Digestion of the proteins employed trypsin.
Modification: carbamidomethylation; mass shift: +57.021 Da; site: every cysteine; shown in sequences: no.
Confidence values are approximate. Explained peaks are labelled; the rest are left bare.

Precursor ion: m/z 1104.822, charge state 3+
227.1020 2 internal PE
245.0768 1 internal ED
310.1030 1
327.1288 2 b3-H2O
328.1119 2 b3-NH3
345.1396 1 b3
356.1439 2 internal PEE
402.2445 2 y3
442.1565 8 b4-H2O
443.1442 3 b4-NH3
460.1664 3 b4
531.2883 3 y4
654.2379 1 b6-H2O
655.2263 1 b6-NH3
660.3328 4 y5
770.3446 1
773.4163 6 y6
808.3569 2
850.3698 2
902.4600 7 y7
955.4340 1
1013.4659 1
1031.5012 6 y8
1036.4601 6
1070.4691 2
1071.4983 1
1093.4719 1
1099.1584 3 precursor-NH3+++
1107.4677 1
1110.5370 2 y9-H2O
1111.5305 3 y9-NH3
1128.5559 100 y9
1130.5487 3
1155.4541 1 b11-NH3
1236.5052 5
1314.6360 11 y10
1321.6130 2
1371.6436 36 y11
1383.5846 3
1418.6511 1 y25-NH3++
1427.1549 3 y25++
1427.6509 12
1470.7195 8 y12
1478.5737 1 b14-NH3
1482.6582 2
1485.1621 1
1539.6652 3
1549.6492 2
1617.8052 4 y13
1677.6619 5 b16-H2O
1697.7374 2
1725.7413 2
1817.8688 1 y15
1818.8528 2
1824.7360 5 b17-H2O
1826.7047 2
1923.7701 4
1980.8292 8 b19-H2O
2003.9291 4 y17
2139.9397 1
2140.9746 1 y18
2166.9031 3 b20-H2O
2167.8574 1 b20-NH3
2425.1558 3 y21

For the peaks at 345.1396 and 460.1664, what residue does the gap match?
The spacing of 115.0268 matches aspartate (D), whose residue mass is 115.0269.

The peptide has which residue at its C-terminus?
It is arginine (R).

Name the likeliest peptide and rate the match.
{"QSEDPDSEGQVHGEAEFVGWPEELEEQVR": 0.99}